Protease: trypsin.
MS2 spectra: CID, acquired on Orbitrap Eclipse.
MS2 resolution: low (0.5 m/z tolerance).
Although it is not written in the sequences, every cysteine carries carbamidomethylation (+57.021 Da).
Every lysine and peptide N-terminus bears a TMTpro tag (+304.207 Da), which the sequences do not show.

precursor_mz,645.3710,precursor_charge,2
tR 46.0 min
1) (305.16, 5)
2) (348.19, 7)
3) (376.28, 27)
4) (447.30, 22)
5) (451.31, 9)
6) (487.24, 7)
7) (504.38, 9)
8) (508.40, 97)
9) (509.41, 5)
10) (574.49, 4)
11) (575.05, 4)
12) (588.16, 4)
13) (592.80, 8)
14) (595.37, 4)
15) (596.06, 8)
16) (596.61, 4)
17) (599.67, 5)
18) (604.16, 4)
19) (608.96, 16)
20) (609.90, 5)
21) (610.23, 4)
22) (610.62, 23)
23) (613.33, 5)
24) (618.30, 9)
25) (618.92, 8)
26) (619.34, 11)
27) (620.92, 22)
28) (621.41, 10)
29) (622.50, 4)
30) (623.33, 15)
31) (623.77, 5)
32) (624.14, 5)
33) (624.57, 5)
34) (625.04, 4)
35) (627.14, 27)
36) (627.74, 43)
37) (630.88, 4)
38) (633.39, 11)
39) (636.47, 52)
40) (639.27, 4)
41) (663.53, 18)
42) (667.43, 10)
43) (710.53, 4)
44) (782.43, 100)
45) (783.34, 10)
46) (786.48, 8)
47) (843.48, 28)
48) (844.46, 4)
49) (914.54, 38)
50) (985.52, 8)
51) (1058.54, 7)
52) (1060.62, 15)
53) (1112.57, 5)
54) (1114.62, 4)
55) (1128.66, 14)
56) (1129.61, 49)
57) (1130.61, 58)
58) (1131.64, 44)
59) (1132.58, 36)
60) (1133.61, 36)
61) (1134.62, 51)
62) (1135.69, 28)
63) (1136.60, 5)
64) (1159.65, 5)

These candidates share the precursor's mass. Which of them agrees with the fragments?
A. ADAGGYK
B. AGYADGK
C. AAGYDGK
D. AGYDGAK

C, namely AAGYDGK. Matches among the b and y ions: 4 for A, 9 for B, 11 for C and 5 for D.

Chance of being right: 0.99
Assigned peaks:
| m/z | ion |
|---|---|
| 348.19 | a1 |
| 376.28 | b1 |
| 447.30 | b2 |
| 451.31 | y1 |
| 504.38 | b3 |
| 508.40 | y2 |
| 509.41 | y2+i |
| 623.33 | y3 |
| 636.47 | p-H2O(2+) |
| 667.43 | b4 |
| 782.43 | b5 |
| 783.34 | b5+i |
| 786.48 | y4 |
| 843.48 | y5 |
| 844.46 | y5+i |
| 914.54 | y6 |